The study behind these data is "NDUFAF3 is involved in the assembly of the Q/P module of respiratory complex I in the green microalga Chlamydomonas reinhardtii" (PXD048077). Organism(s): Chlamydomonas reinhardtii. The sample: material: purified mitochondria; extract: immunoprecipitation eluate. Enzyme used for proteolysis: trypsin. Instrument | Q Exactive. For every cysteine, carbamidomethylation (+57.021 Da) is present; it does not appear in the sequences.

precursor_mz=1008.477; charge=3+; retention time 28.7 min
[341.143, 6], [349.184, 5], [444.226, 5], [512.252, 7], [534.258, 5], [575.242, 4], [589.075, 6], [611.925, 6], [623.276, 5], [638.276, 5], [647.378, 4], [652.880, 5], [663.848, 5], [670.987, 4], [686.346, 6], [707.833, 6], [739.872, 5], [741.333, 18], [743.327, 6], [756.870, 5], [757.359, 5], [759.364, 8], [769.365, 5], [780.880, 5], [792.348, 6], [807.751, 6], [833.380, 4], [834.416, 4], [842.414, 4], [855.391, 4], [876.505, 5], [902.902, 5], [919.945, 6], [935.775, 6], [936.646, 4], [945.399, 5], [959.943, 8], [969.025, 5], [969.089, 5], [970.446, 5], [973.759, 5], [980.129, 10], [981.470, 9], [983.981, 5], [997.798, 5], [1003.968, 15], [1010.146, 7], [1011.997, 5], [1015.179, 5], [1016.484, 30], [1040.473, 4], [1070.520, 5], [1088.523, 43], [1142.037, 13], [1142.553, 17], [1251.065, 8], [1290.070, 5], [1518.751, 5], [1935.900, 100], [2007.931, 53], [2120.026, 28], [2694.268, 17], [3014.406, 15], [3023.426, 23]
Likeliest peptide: SLEPQDAYLAPSSQQQQQQQQQYAMK (good, 90%)
Modified residues: none | Elemental formula: C128H199N37O46S | Calculated mass: 3022.4091 Da | Intensity explained: 46% | Bond coverage: 7 of 25 | Source protein: Uncharacterized protein (CHLRE_03g156350v5, A0A2K3DW29) | Order not fixed by the main ion series: S1-E3, P4-A7, P11-Q22, A24-K26
Identified fragments: 349.184 is y3 +AMK, 512.252 is y4 +Y, 1935.900 is y16, 1003.968 is y17 2+ +A, 2120.026 is y18 +L, 1142.037 is y19 2+ +Y, 2694.268 is y23, 741.333 is b7, 1088.523 is b10 +YLA, 623.276 is y5-NH3, 959.943 is y16-NH3 2+, 1070.520 is b10-H2O, 3023.426 is precursor, 341.143 is internal PQD, 575.242 is internal PQDAY